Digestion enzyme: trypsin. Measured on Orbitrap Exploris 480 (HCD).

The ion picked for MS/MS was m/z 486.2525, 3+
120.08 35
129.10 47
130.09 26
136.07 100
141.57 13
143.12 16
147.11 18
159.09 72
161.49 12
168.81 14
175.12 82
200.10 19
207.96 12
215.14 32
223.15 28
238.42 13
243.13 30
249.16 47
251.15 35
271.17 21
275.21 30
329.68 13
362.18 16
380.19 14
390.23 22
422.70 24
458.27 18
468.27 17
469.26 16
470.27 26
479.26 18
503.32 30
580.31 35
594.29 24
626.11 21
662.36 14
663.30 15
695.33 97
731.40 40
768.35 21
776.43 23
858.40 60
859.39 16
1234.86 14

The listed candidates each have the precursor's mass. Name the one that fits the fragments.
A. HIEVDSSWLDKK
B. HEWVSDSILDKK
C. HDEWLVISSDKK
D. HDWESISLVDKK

Select A (HIEVDSSWLDKK). Matched b and y ion counts: 10 for A, 4 for B, 3 for C and 3 for D.

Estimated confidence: 99%
Annotated peaks: {"y1-H2O": 129.10, "y1-NH3": 130.09, "y1": 147.11, "immonium W": 159.09, "a2": 223.15, "b2": 251.15, "y2": 275.21, "b3-H2O": 362.18, "b3": 380.19, "y3": 390.23, "b4": 479.26, "y4": 503.32, "b5": 594.29, "b6-H2O": 663.30, "b7": 768.35, "y6": 776.43}